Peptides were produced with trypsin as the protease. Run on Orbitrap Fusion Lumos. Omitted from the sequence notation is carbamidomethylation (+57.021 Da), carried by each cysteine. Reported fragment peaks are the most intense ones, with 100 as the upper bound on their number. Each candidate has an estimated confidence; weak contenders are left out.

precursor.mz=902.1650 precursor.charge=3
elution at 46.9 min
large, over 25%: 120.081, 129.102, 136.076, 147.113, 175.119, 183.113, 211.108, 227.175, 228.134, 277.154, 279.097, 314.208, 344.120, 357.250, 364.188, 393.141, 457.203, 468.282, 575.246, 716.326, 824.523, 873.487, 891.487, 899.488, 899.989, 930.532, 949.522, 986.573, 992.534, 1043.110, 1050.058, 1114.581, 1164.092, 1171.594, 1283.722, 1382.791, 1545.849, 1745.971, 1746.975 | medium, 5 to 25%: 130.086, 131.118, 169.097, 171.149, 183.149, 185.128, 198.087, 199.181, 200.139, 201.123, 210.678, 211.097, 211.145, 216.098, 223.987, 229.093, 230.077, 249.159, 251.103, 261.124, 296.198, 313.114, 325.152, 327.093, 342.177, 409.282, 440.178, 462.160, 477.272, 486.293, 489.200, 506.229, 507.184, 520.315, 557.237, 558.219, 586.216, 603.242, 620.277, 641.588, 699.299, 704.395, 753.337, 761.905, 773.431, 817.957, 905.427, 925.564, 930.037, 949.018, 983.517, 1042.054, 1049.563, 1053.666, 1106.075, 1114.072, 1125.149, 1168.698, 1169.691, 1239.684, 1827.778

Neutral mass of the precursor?
Neutral mass = 3 × (m/z − 1.00728) = 2703.473 Da.

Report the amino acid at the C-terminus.
K, lysine.

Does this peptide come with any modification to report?
The answer is no.

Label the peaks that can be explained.
y(1) = 147.113, y(3) = 357.250, y(4) = 486.293, y(7) = 824.523, y(8) = 925.564, y(9) = 1053.666, y(10) = 1168.698, y(11) = 1283.722, y(12) = 1382.791, y(13) = 1545.849, y(13)++ = 773.431, y(15) = 1745.971, y(15)++ = 873.487, y(16)++ = 930.037, y(17)++ = 986.573, y(18)++ = 1043.110, b(2) = 228.134, b(3) = 342.177, b(4) = 457.203, y(1)-H2O = 129.102, y(1)-NH3 = 130.086, y(4)-H2O = 468.282, b(2)-NH3 = 211.108, b(3)-NH3 = 325.152, b(4)-NH3 = 440.178, b(5)-NH3 = 603.242, b(6)-NH3 = 716.326, a(2) = 200.139, internal IS-H2O = 183.113, internal PL-CO = 183.149, internal IL-CO = 199.181, internal IS = 201.123, internal PL = 211.145, internal IL = 227.175, internal NN = 229.093, internal ND = 230.077, internal YI-CO = 249.159, internal DY-CO = 251.103, internal YI = 277.154, internal DY = 279.097, internal LIS-H2O = 296.198, internal LIS = 314.208, internal NND = 344.120, internal SLY = 364.188, internal NDY = 393.141, internal ISLY = 477.272, internal NDYI = 506.229, internal NNDY = 507.184, imm Y = 136.076, y(16)++ isotope = 930.532, y(15) isotope = 1746.975

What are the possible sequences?
  LNNDYILISLYVDDKTPLKEPIK (0.99)